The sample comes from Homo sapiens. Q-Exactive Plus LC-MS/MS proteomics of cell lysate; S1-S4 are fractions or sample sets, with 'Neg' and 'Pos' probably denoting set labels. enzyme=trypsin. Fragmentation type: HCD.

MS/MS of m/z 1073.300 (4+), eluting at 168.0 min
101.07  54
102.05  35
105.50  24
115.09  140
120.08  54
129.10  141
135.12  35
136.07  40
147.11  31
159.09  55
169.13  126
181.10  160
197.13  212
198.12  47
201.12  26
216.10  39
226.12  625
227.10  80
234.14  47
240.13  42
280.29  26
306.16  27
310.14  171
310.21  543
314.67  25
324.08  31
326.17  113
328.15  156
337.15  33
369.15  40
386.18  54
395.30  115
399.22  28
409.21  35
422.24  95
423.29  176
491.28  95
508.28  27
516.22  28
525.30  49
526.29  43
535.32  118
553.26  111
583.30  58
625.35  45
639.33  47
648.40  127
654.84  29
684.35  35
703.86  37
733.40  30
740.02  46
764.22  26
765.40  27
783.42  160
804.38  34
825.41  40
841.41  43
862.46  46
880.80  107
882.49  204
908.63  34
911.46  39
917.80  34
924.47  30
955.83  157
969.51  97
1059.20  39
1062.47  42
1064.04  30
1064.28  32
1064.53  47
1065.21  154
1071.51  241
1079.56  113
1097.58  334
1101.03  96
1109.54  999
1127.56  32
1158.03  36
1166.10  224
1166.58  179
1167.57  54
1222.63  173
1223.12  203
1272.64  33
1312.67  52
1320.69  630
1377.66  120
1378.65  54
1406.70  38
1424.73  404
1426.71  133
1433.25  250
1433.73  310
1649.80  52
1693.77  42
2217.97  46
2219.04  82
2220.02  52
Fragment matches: 147.11 [y1+], 234.14 [y2+], 491.28 [y5+], 733.40 [y7+], 862.46 [y8+], 1377.66 [y13+], 1693.77 [y16+], 1109.54 [y21++], 740.02 [y21+++], 1166.10 [y22++], 1222.63 [y23++], 1320.69 [y25++], 880.80 [y25+++], 1433.25 [y27++], 955.83 [y27+++], 583.30 [b5+], 684.35 [b6+], 783.42 [b7+], 882.49 [b8+], 969.51 [b9+], 1097.58 [b10+], 1424.73 [b13+], 825.41 [b15++], 129.10 [y1-H2O+], 1272.64 [y12-H2O+], 1101.03 [y21-NH3++], 240.13 [b2-H2O+], 765.40 [b7-H2O+], 1079.56 [b10-H2O+], 639.33 [b12-H2O++], 1406.70 [b13-H2O+], 703.86 [b13-H2O++], 169.13 [int(PV-CO)], 197.13 [int(PV)], 198.12 [int(QP-CO)], 201.12 [int(VT)], 216.10 [int(SQ)], 226.12 [int(QP)], 227.10 [int(EP)], 310.14 [int(PTE-H2O)], 310.21 [int(PVL)], 326.17 [int(PEV)], 328.15 [int(PTE)], 422.24 [int(PQPV)], 423.29 [int(PVLI)], 525.30 [int(PSINI)], 526.29 [int(PEVTV)], 535.32 [int(PQPVL)], 553.26 [int(PTEPQ)], 625.35 [int(PEVTVV)], 648.40 [int(PQPVLI)], 101.07 [immonium Q], 102.05 [immonium E]
Proposed peptides: {"KEPEVTVVSQPTEPQPVLIPSININSDSGENKEEIGSLSK at M+1": "medium, 70%", "KEPEVTVVSQPTEPQ(deam)PVLIPSININSDSGENKEEIGSLSK": "very low, 20%"}
Either deamidation, or the instrument picked a heavier isotope.
Neutral mass: 4289.171 Da (M+1 peak)